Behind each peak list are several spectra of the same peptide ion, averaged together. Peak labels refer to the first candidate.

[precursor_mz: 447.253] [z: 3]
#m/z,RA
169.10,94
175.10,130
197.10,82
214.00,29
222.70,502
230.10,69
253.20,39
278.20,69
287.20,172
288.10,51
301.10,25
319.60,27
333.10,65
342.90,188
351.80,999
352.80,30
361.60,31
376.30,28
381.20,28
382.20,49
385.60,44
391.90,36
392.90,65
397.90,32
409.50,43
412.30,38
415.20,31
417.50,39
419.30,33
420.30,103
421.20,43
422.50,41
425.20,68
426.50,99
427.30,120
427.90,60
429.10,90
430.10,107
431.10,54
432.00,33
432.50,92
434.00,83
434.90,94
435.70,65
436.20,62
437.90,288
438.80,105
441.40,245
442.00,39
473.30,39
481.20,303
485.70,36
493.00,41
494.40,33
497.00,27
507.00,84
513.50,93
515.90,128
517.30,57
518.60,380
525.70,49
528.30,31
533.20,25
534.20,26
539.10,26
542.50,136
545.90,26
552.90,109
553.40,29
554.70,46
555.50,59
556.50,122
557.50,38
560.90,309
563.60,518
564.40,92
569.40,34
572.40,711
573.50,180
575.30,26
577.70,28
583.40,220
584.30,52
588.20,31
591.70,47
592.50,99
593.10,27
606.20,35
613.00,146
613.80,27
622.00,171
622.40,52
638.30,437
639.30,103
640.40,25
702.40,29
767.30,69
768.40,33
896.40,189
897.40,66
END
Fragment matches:
169.10  a2
175.10  y1
197.10  b2
222.70  y3++
287.20  y4++
351.80  y5++
427.30  y3-NH3
441.40  p-H2O+++
515.90  y8++
572.40  y9++
583.40  b10++
613.00  y10-H2O++
622.00  y10++
638.30  b6
639.30  b6 13C
702.40  y5
767.30  b7
768.40  b7 13C
896.40  b8
897.40  b8 13C
Sequence: PVIGRDEEIRR, probability 99%
Mods: none; Chemical formula: C56H98N20O18; Calculated monoisotopic mass: 1338.7368 Da; Backbone bonds with an ion: 7 of 10; Source protein: Chaperone protein ClpB (clpB, P63284); Taxon: Escherichia coli

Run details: Organism: Escherichia coli. The peptide ions were fragmented by CID. Expect fragment mass errors of up to 0.5 m/z.